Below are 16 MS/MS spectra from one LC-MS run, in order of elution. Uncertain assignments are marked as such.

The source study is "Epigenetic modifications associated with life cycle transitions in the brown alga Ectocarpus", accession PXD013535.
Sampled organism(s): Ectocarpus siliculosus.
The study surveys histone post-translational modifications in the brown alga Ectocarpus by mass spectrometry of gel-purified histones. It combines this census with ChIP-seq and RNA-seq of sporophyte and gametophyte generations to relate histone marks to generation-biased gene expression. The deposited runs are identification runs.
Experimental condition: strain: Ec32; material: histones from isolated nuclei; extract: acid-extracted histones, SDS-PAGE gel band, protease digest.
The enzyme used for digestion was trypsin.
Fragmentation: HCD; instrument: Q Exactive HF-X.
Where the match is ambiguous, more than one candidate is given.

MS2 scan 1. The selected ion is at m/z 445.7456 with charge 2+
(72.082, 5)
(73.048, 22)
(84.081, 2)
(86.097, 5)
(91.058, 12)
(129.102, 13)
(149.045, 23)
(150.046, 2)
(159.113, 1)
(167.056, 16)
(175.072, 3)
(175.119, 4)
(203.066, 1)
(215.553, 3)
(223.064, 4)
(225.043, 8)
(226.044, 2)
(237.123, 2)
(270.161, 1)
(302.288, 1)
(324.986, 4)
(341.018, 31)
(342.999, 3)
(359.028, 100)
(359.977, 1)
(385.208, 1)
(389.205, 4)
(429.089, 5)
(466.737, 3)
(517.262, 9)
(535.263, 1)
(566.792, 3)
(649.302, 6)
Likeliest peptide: IKNSSWR, 85% / none of these, 15%
Share of listed intensity explained: 10%
Cleavages seen: 4 of 6
Labelled peaks: 84.08 = Imm-K-NH3, 86.10 = Imm-L/I, 175.12 = y1, 389.21 = y6++, 517.26 = y4-H2O, 535.26 = y4, 649.30 = y5

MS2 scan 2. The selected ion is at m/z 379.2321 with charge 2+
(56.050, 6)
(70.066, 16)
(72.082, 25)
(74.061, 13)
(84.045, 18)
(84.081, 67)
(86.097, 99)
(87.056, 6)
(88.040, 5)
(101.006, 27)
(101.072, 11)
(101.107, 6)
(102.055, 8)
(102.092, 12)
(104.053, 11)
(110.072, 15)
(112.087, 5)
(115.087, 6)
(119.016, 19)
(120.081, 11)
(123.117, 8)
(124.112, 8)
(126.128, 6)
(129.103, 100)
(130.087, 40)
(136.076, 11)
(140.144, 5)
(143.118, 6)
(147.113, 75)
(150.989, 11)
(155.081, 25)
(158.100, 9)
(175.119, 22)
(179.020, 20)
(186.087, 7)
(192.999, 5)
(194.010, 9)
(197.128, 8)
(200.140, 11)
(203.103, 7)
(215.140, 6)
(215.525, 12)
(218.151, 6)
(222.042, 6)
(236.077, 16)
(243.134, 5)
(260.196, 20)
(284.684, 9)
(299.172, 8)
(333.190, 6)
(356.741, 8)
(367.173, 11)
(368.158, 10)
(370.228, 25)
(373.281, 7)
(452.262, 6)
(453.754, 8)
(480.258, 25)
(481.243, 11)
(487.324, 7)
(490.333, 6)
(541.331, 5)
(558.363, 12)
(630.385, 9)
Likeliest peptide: QAANLIK, 90%
Share of listed intensity explained: 55%
Cleavages seen: 5 of 6
Labelled peaks: 84.05 = Imm-Q-NH3, 84.08 = Imm-K-NH3, 86.10 = Imm-L/I, 87.06 = Imm-N, 101.07 = a1, 101.11 = Imm-K, 129.10 = y1-H2O, 130.09 = y1-NH3, 147.11 = y1, 260.20 = y2, 299.17 = ANL internal, 367.17 = b4-H2O, 368.16 = b4-NH3, 370.23 = prec-H2O++, 373.28 = y3, 480.26 = b5-H2O, 481.24 = b5-NH3, 487.32 = y4, 541.33 = y5-NH3, 558.36 = y5

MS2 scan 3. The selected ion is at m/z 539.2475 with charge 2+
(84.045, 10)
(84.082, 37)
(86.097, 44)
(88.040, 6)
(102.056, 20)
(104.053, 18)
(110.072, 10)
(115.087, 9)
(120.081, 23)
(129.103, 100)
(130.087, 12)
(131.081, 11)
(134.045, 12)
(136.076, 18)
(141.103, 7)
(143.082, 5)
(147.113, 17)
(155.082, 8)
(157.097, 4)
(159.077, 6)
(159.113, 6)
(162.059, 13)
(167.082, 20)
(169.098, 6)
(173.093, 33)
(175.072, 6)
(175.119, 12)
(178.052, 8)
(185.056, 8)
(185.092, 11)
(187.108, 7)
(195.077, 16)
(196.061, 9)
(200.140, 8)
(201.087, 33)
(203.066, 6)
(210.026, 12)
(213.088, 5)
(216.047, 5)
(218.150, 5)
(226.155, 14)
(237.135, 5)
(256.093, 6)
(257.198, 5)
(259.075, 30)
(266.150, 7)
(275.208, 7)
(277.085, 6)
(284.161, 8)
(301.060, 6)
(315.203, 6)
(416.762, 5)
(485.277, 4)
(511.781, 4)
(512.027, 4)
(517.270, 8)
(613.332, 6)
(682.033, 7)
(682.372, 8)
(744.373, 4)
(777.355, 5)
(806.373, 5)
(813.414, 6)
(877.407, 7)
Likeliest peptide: none found

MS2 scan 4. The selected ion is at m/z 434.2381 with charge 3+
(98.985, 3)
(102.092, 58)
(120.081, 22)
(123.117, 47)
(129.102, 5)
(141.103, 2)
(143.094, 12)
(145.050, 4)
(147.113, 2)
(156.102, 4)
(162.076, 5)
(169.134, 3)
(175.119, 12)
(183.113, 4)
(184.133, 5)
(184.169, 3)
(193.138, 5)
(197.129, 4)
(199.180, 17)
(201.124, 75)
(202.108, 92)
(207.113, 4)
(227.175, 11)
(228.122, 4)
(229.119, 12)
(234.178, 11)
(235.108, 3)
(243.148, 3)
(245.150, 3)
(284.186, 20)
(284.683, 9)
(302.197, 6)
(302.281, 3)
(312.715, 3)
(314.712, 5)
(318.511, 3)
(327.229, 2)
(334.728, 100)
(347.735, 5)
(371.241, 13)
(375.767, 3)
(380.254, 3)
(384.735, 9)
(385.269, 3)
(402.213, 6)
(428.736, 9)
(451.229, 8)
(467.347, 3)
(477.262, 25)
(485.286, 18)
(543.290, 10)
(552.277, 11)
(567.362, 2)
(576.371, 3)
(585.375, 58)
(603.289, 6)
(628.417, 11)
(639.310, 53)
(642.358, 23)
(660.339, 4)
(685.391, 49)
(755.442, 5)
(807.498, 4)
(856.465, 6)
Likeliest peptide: FSLPPVGQGKDR, 50% / none of these, 50%
Labelled peaks: 120.08 = Imm-F, 175.12 = y1, 207.11 = a2, 235.11 = b2, 318.51 = y9+++, 428.74 = y8++, 477.26 = y9++, 660.34 = y6, 856.47 = y8

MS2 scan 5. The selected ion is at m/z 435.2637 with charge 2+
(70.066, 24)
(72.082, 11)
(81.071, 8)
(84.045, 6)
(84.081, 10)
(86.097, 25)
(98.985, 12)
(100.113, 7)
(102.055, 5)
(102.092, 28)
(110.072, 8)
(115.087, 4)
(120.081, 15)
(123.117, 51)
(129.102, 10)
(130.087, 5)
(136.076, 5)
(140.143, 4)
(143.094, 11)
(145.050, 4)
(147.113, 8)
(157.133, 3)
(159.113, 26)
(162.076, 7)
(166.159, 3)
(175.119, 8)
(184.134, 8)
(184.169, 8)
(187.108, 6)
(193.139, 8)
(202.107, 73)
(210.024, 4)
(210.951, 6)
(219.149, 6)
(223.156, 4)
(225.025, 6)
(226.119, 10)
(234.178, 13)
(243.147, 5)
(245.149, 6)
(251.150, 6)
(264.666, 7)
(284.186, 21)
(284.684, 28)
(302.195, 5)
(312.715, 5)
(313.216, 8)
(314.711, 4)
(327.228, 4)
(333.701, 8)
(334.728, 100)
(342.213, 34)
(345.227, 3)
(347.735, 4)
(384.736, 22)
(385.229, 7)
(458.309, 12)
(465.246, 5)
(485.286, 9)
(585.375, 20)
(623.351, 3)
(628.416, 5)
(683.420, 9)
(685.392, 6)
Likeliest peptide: SVPQLLGR, 30% / none of these, 70%
Labelled peaks: 70.07 = Imm-P, 72.08 = Imm-V, 84.05 = Imm-Q-NH3, 86.10 = Imm-L/I, 159.11 = a2, 175.12 = y1, 187.11 = b2, 333.70 = y6-NH3++, 342.21 = y6++, 345.23 = y3, 458.31 = y4, 683.42 = y6

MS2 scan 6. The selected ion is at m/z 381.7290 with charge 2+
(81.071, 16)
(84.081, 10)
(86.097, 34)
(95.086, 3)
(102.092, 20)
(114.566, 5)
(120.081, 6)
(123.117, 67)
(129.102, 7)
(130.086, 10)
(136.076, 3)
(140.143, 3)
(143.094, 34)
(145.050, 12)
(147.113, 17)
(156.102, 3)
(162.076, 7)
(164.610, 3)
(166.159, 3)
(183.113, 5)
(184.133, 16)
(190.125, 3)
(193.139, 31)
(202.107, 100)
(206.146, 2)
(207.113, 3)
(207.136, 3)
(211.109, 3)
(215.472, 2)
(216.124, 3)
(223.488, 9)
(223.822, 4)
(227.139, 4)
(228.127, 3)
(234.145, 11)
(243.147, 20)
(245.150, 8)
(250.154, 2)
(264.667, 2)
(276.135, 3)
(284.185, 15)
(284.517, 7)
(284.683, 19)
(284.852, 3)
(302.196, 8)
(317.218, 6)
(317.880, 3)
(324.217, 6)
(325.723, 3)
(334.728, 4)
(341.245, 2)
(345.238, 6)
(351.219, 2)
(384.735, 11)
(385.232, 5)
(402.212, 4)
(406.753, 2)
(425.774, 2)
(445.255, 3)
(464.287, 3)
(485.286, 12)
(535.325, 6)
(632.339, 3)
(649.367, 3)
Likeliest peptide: LNAFGLK, 90%
Share of listed intensity explained: 17%
Cleavages seen: 5 of 6
Labelled peaks: 84.08 = Imm-K-NH3, 86.10 = Imm-L/I, 120.08 = Imm-F, 129.10 = y1-H2O, 130.09 = y1-NH3, 147.11 = y1, 211.11 = b2-NH3, 317.22 = y3, 464.29 = y4, 535.33 = y5, 632.34 = y6-NH3, 649.37 = y6

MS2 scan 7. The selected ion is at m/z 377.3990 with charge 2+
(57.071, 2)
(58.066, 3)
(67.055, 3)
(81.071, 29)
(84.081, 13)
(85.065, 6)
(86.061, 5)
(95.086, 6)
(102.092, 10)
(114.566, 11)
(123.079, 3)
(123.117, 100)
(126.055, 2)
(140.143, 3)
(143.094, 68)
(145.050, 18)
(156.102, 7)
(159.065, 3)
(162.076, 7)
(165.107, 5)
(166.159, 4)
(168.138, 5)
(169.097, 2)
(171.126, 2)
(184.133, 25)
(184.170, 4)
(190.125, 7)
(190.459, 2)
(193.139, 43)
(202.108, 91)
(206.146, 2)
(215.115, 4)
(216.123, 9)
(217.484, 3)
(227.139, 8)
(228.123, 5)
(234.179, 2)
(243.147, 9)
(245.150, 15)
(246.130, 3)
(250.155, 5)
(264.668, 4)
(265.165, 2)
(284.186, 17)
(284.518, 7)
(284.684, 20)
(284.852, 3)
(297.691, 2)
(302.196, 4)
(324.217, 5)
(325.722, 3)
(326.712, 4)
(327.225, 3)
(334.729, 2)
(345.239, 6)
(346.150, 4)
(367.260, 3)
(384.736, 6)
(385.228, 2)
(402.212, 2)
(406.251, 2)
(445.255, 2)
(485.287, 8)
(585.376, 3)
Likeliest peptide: unidentified

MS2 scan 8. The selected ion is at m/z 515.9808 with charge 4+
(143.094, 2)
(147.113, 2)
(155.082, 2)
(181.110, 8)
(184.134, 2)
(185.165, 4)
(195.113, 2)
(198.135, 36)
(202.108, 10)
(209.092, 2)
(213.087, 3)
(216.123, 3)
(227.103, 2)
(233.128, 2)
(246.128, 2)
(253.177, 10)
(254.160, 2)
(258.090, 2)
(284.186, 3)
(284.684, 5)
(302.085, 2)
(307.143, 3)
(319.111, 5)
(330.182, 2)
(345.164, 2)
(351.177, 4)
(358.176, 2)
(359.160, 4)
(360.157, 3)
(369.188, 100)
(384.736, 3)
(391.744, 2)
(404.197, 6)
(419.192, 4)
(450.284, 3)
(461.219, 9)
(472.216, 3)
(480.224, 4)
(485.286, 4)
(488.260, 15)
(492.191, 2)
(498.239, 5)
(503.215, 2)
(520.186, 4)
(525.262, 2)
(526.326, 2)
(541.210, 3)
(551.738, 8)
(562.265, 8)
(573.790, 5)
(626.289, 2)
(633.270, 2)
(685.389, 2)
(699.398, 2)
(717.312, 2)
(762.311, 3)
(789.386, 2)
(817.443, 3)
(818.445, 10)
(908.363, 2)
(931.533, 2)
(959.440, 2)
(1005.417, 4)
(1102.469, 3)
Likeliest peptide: none found

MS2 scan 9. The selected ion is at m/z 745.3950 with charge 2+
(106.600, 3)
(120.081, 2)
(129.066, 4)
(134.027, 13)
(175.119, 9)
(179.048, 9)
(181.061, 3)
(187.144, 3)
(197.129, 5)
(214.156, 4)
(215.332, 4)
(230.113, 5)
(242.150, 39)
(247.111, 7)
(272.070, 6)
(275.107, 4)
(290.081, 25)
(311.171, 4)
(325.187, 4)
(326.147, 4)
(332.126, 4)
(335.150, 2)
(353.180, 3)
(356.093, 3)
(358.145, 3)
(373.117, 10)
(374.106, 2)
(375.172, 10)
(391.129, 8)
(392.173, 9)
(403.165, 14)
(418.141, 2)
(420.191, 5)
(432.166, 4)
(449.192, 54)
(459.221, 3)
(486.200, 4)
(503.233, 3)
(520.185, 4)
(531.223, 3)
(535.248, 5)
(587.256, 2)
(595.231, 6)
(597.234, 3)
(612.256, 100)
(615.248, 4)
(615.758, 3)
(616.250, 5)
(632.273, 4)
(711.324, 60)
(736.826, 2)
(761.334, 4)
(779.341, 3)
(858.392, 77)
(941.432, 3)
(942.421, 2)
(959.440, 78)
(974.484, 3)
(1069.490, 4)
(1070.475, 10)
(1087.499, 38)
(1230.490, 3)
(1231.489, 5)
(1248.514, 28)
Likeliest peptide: no peptide assigned

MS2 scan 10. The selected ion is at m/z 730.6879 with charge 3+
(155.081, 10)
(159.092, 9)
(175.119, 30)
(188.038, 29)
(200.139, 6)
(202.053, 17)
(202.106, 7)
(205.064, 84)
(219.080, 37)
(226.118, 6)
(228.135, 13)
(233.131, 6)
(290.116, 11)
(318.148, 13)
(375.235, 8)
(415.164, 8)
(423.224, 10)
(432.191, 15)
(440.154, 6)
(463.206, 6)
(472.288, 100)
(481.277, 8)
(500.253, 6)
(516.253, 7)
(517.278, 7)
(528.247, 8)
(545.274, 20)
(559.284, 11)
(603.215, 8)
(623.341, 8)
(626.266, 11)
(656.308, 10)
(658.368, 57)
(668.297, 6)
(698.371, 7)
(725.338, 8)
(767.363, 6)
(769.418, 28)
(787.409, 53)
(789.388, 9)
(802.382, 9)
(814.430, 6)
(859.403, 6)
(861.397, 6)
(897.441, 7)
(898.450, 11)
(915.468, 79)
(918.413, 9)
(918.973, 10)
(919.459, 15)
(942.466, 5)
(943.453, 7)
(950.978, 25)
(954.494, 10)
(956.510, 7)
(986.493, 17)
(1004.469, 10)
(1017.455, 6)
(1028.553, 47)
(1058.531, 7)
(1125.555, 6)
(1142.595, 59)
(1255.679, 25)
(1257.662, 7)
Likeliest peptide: none found

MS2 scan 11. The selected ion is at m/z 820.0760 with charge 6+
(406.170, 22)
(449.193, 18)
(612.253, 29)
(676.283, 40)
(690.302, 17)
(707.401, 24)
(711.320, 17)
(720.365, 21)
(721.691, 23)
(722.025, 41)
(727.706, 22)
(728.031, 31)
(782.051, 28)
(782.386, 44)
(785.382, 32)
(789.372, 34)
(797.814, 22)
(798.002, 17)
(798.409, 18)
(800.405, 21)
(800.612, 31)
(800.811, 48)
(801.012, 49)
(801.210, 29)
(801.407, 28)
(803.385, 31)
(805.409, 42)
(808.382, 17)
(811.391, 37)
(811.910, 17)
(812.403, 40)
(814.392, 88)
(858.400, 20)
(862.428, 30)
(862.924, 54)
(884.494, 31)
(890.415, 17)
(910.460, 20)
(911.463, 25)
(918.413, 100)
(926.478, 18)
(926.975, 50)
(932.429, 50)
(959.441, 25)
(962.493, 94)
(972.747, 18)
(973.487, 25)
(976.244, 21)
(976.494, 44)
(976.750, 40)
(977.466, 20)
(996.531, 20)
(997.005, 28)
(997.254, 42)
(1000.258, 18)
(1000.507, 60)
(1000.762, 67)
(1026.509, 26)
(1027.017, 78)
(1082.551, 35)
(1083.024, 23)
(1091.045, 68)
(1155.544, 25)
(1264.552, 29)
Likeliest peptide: none found

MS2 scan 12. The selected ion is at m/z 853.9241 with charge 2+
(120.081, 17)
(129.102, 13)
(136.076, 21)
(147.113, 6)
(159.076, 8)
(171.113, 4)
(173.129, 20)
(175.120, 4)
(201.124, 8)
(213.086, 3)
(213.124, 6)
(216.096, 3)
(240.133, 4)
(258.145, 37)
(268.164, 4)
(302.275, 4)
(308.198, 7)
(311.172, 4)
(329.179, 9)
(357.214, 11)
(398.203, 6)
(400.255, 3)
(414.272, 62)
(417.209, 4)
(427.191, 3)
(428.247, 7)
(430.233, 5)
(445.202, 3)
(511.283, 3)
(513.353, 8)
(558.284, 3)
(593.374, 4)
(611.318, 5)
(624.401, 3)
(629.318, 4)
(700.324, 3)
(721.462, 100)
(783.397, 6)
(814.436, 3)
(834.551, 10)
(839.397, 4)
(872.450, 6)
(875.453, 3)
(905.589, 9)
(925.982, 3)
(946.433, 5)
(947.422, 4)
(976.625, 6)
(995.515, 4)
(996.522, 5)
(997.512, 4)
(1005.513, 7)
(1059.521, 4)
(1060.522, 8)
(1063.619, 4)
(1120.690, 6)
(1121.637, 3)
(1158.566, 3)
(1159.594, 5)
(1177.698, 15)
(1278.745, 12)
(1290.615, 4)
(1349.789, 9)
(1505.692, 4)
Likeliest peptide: not identified
Several fragments fit a peptide of similar m/z: SAVVATGGSAALPPIPGLK [z=2] - 147.11 = y1, 159.08 = b2, 258.15 = b3, 357.21 = b4, 414.27 = y4, 428.25 = b5, 721.46 = y7, 872.45 = b11, 976.63 = y10, 1177.70 = y13, 1278.75 = y14

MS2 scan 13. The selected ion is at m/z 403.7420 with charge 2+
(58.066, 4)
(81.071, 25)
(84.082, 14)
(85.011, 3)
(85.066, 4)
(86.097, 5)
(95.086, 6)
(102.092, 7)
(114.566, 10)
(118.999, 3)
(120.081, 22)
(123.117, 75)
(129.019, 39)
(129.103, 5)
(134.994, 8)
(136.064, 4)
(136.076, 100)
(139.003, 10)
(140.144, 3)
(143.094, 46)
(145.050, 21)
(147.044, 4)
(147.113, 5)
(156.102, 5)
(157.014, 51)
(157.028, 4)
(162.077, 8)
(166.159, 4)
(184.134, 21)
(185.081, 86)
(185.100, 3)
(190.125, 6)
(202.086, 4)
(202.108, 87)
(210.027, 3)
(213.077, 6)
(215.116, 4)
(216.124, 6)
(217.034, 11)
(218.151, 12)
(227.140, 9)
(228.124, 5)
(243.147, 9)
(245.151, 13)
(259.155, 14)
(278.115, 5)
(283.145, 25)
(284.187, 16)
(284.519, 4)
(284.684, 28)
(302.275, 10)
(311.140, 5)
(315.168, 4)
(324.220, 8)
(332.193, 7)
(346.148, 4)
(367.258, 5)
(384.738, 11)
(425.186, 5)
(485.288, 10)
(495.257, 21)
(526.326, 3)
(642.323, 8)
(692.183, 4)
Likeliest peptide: not identified

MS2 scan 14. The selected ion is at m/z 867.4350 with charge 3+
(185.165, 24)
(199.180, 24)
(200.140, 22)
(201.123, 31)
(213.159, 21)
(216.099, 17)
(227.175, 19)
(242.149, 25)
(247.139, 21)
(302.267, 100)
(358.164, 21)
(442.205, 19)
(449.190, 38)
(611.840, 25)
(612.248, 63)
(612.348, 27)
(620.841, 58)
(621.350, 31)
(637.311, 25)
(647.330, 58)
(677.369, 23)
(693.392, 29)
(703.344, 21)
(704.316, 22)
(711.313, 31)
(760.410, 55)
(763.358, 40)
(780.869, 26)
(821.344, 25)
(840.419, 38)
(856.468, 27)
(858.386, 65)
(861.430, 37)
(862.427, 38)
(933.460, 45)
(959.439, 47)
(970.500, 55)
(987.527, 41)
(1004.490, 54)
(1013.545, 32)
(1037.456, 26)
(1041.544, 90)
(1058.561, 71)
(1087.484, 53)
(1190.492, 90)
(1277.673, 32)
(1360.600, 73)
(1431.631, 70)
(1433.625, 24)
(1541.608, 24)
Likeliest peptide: none found

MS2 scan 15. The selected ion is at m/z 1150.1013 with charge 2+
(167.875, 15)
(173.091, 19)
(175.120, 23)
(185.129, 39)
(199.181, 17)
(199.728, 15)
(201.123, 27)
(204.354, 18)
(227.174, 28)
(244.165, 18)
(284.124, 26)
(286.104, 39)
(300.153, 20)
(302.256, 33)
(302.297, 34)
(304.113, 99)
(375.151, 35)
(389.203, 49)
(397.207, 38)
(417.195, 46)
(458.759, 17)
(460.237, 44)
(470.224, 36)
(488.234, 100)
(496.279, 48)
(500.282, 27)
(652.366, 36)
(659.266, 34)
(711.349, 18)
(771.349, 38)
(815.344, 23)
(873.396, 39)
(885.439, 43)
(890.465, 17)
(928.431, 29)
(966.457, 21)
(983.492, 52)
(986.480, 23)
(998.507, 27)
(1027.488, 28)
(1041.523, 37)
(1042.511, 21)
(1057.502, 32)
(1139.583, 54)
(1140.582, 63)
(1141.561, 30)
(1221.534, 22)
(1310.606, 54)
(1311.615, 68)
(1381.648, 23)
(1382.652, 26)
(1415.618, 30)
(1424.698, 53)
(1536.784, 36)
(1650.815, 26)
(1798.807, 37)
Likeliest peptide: no confident match

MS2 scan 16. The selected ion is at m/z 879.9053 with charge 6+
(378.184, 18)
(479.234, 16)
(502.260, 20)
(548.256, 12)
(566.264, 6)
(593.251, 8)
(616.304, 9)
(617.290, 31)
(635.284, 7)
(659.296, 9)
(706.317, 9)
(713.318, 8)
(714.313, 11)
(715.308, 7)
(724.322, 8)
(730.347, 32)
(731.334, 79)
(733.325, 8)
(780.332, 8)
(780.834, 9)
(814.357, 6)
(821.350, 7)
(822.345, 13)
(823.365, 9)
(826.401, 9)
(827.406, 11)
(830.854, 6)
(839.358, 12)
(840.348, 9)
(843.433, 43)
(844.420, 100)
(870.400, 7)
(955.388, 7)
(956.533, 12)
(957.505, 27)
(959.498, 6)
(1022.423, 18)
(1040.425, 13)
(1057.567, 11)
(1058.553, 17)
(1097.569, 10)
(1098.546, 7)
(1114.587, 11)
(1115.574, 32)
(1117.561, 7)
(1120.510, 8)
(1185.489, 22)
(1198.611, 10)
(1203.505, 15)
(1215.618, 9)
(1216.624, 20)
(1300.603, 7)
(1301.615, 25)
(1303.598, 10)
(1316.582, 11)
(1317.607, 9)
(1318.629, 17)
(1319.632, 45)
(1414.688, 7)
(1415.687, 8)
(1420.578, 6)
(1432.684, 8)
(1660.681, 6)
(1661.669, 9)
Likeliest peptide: no confident match